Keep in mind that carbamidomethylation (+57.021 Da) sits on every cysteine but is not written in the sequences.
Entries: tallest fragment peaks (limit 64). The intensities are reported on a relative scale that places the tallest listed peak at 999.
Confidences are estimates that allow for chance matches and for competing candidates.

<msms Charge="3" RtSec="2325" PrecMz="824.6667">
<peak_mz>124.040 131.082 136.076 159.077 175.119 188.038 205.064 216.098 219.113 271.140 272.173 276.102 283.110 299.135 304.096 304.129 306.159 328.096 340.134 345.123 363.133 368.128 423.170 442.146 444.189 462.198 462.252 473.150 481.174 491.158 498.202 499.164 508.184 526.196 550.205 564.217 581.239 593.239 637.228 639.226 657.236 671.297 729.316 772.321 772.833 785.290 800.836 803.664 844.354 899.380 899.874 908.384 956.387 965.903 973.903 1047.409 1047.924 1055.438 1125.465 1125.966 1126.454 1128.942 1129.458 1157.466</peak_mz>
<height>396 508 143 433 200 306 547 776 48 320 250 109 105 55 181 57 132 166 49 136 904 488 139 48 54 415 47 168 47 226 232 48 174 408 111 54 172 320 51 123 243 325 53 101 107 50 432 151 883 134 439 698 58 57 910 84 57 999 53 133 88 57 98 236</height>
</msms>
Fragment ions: y12++ at 671.297; y14++ at 772.321; y15++ at 800.836; y16++ at 844.354; y17++ at 908.384; y18++ at 973.903; y19++ at 1055.438; y20++ at 1128.942; y21++ at 1157.466; b2 at 159.077; b3 at 216.098; b4 at 363.133; b5 at 526.196; b6 at 657.236; b7 at 785.290; y17-H2O++ at 899.380; y17-NH3++ at 899.874; y21-CH4SO++ at 1125.465; b4-CH4SO at 299.135; b4-H2O at 345.123; b5-CH4SO at 462.198; b5-H2O at 508.184; b6-CH4SO at 593.239; b6-H2O at 639.226; a2 at 131.082; a5 at 498.202; GM(ox) internal at 205.064; AGM(ox) internal at 276.102; GM(ox)Y internal at 368.128; YMQ internal at 423.170; M(ox)YM internal at 442.146; imm Y at 136.076; y21-CH4SO++ M+1 at 1125.966
Candidate sequences:
1. SAGM(ox)YMQSGSDFNCGVMRGCGLA - good
Molecular formula: C98H154N30O35S5; Theoretical neutral mass: 2470.9796 Da; Precursor error: -0.6 ppm; Matched intensity: 75%; Cleavages seen: 9 of 22; Taxon: Homo sapiens; Measured neutral mass: 2470.978 Da; Residues the ladder does not order: S1-A2, S10-D11, F12-A23

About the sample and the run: The material is from Homo sapiens. Ion dissociation was performed by HCD.